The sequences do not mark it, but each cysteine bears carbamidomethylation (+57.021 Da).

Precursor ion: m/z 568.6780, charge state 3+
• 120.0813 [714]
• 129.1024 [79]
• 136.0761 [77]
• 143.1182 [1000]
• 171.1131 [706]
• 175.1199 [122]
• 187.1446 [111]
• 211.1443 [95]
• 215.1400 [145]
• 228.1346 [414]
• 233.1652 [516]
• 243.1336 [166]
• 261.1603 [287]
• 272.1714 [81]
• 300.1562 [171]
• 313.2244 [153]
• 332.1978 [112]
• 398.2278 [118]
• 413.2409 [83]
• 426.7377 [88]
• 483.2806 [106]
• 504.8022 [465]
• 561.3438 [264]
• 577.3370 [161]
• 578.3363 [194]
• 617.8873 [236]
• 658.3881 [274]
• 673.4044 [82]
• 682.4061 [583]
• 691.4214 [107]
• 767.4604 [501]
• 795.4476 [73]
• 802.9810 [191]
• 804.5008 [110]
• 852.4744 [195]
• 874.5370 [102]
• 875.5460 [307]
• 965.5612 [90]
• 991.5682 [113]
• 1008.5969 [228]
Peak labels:
143.1182  a2
171.1131  b2
175.1199  y1
211.1443  internal LP
215.1400  internal IE-CO
228.1346  b3
243.1336  internal IE
272.1714  y2
300.1562  internal GIE
413.2409  internal GIEI
504.8022  y9++
561.3438  y10++
617.8873  y11++
673.4044  y12-H2O++
682.4061  y12++
767.4604  y14++
802.9810  y15++
991.5682  y9-NH3
1008.5969  y9
Matches:
#1 VAGIEILPLAELGRPR: near certain
Molecular formula: C77H134N22O21
Share of listed intensity explained: 59%
Cleavages seen: 9 of 15
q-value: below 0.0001
Protein match: Cobaltochelatase CobN subunit (Pden_2532, A1B525)
Residues whose order the peaks leave open: P8-R14

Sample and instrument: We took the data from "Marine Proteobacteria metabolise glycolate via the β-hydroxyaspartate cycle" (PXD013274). Source organism: Paracoccus denitrificans PD1222. Mid-exponential cells in minimal medium with succinate or glycolate; SDS lysis with heat and sonication, TCEP reduction, iodoacetamide alkylation, SP3 cleanup, trypsin digestion, C18 desalting; LC-MS/MS on Q Exactive. Recorded for this sample: strain: PD1222; material: cells; time: mid-exponential phase; extract: SDS lysate, tryptic peptides (SP3). Protease used: trypsin. These spectra were measured on Q Exactive.